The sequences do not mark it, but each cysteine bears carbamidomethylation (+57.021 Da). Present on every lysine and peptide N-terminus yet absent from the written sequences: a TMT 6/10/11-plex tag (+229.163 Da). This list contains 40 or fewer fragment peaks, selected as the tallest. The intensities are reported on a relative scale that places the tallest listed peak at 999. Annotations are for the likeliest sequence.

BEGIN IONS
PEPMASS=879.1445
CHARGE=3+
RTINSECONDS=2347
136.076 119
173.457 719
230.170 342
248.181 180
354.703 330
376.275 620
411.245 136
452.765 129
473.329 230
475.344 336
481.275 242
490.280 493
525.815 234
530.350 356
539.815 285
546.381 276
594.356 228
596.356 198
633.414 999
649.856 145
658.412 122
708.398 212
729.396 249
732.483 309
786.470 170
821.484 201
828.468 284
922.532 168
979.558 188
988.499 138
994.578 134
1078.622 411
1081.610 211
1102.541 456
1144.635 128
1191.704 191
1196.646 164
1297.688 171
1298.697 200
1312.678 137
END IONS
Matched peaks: y1 (376.275) | y2 (475.344) | y3 (546.381) | y4 (633.414) | y5 (732.483) | y7 (994.578) | y8 (1081.610) | y9 (1196.646) | y10 (1297.688) | b3 (594.356) | b4 (708.398) | b4^2 (354.703) | b5 (821.484) | b5^2 (411.245) | b6 (922.532) | b7 (979.558) | b7^2 (490.280) | b8 (1078.622) | b8^2 (539.815) | b9 (1191.704) | b9^2 (596.356) | b6-H2O^2 (452.765) | b7-H2O^2 (481.275) | intact tag (230.170) | y10 isotope (1298.697)
Call: NLHNITGVLM[Oxidation]TDSDFVSAVK [0.98]
PTMs: oxidation on M10 | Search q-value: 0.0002 | Protein: A-kinase anchor protein 4 (AKAP4, Q5JQC9) | Neutral mass: 2634.412 Da | Order not fixed by the main ion series: N1-H3, D14-F15

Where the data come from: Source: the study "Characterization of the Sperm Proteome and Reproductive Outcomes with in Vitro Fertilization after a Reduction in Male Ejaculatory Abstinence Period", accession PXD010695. The sample was taken from Homo sapiens. Experimental condition: material: sperm from semen; clinical group: normal. Digestion of the proteins employed trypsin. Acquired on Orbitrap Fusion with HCD.